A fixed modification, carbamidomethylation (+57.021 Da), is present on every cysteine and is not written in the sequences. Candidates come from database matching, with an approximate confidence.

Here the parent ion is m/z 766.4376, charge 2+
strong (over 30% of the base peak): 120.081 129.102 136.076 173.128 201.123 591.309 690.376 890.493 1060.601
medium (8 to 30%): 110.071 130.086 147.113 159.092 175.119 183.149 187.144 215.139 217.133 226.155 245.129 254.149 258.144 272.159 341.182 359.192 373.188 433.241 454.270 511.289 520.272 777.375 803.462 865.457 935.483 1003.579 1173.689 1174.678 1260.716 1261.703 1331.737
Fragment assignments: {"y(1) +K": 147.113, "y(5)": 433.241, "y(6) +S": 520.272, "y(7) +A": 591.309, "y(8) +V": 690.376, "y(9) +L": 803.462, "y(10) +S": 890.493, "y(11) +L": 1003.579, "y(12) +G": 1060.601, "y(13) +L": 1173.689, "y(14) +S": 1260.716, "b(2) +SL": 201.123, "b(3) +A": 272.159, "b(4) +S": 359.192, "y(1)-H2O": 129.102, "y(1)-NH3": 130.086, "b(3)-H2O": 254.149, "b(4)-H2O": 341.182, "b(5)-H2O": 454.270, "b(6)-H2O": 511.289, "a(2)": 173.128, "int SLG": 258.144}
ID: SLASLGLSLVASGGTAK, probability 99%
Chemical formula: C66H118N18O23
Theoretical neutral mass: 1530.8617 Da
Precursor error: -0.7 ppm
Matched intensity: 71%
Bonds covered: 12 of 16
Protein match: Bifunctional purine biosynthesis protein ATIC (Atic, Q9CWJ9)
Location: 23-39
Protein's organism: Mus musculus
Observed mass: 1530.861 Da

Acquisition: Material from Mus musculus was analysed. Digested with trypsin. Instrument: Q Exactive HF, HCD.